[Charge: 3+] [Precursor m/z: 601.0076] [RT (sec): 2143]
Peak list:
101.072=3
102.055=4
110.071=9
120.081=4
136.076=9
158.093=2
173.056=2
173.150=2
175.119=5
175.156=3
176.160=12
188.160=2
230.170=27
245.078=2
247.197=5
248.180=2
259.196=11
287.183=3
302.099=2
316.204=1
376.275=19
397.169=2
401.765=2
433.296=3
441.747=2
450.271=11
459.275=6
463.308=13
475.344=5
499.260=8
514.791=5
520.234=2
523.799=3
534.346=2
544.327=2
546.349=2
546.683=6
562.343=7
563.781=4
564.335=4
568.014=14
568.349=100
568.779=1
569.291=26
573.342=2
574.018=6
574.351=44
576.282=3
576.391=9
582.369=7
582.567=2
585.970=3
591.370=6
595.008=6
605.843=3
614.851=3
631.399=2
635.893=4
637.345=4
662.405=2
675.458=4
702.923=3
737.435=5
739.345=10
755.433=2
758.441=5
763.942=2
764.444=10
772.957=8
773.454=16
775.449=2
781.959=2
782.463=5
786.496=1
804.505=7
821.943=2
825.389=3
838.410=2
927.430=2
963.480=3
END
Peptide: (+229.16)-S(+79.97)K(+229.16)QDEVTVK(+229.16) [99%]
PTMs: a TMT 6/10/11-plex tag on the N-terminus, phosphorylation on S1, a TMT 6/10/11-plex tag on K2 and a TMT 6/10/11-plex tag on K9
Monoisotopic mass: 1800.0003 Da
Bonds covered: 7 of 8
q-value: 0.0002
From protein: Monocarboxylate transporter 2 (Slc16a7, O70451)
Precursor neutral mass: 1800.001 Da
Explained peaks:
101.072 Imm-Q
102.055 Imm-E
230.170 whole tag
376.275 y1
397.169 b1
441.747 b3^2
450.271 b4-H3PO4^2
475.344 y2
499.260 b4^2
514.791 b5-H3PO4^2
563.781 b5^2
568.349 precursor-H3PO4^3
576.391 y3
595.008 precursor-H2O^3
614.851 b7-H3PO4^2
675.458 y4
702.923 y8^2
786.496 y5-H2O
804.505 y5

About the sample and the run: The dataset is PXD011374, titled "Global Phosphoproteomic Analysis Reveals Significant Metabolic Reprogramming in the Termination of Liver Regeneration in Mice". Organism(s): Mus musculus. Sample details: material: liver; extract: phosphopeptides (IMAC enrichment). The proteins were cleaved with trypsin. Setup: Q Exactive Plus, HCD.